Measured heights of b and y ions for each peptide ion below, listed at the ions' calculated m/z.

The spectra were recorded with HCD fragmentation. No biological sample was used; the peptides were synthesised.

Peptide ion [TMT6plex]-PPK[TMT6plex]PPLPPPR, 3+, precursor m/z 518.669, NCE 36
[544.865:100] [b6 2+]
[391.270:64] [b3 2+]
[773.467:49] [y7]
[466.277:39] [y4]
[175.119:32] [y1]
[614.392:26] [y9 2+]
[676.414:16] [y6]
[1227.777:11] [y9]
[439.797:8] [b4 2+]
[565.866:7] [y8 2+]
[272.172:6] [y2]
[369.224:6] [y3]
[593.392:5] [b7 2+]
[781.534:4] [b3]
[1088.723:3] [b6]
[233.642:2] [y4 2+]
[327.223:2] [b1]
[387.237:2] [y7 2+]
[488.323:2] [b5 2+]
[1130.725:2] [y8]

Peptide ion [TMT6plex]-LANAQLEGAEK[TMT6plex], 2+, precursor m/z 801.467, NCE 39
[343.254:100] [b1]
[376.276:80] [y1]
[528.334:76] [b3]
[633.377:75] [y4]
[727.430:72] [b5]
[414.291:65] [b2]
[599.371:43] [b4]
[762.419:41] [y5]
[505.318:36] [y2]
[875.504:28] [y6]
[969.557:25] [b7]
[840.514:24] [b6]
[576.355:18] [y3]
[1259.679:14] [y10]
[1003.562:12] [y7]
[1026.578:11] [b8]
[1074.599:10] [y8]
[1097.615:10] [b9]
[1188.642:9] [y9]
[1226.658:7] [b10]

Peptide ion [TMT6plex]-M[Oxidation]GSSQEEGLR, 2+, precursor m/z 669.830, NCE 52
[175.119:100] [y1]
[345.224:57] [y3]
[474.267:28] [y4]
[962.454:18] [y9]
[818.400:14] [y7]
[731.368:7] [y6]
[288.203:6] [y2]
[905.432:6] [y8]
[603.310:5] [y5]
[521.259:3] [b3]
[377.206:2] [b1]
[434.227:2] [b2]
[608.291:2] [b4]

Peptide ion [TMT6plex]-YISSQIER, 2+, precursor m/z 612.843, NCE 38
[175.119:100] [y1]
[393.234:47] [b1]
[808.440:47] [b5]
[506.318:27] [b2]
[593.350:23] [b3]
[680.382:23] [b4]
[832.452:22] [y7]
[719.368:18] [y6]
[1050.567:12] [b7]
[921.524:10] [b6]
[304.162:7] [y2]
[632.336:7] [y5]
[417.246:4] [y3]
[545.304:3] [y4]

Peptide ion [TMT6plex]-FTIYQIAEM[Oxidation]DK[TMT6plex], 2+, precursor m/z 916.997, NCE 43
[478.286:100] [b2]
[376.276:81] [y1]
[377.239:60] [b1]
[591.370:52] [b3]
[882.492:42] [b5]
[754.434:36] [b4]
[491.303:16] [y2]
[995.576:13] [b6]
[1066.613:7] [b7]
[1195.656:3] [b8]
[476.255:1] [y6 2+]